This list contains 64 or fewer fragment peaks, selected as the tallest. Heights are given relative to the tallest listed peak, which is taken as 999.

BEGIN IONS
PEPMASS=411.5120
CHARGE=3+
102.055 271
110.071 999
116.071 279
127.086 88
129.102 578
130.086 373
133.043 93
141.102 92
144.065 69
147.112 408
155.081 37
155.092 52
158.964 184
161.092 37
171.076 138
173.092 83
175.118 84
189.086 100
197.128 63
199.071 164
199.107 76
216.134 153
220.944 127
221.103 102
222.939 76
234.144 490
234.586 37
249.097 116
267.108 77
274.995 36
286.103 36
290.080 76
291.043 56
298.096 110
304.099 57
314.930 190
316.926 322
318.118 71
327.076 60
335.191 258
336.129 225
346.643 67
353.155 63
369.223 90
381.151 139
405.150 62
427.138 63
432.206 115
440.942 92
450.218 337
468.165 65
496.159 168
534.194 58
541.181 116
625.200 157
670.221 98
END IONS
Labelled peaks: Imm-E = 102.06; Imm-H = 110.07; y1-H2O = 129.10; y1-NH3 = 130.09; Imm-C(cam) = 133.04; y1 = 147.11; internal TS-CO = 161.09; internal TS-H2O = 171.08; internal TS = 189.09; y2-H2O = 216.13; y2 = 234.14; internal EH-H2O = 249.10; internal EH = 267.11; internal C(+57.02)E = 290.08; internal HC(+57.02) = 298.10; y3 = 335.19; a3 = 353.16; b3 = 381.15; internal EHC(+57.02) = 427.14; y4-H2O = 432.21; y4 = 450.22; b4 = 541.18; b5 = 670.22
Proposed peptide: (+57.02)-GEHC(+57.02)EIDTSK
Match probability: 0.60
Also possible: GEH(+57.02)C(+57.02)EIDTSK - 0.10
The fragments leave the site open.

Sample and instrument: Sample source (organism): Rattus norvegicus. Sample details: method: nanoLC-MS/MS, data-dependent acquisition, label-free. Protein digestion was performed with trypsin.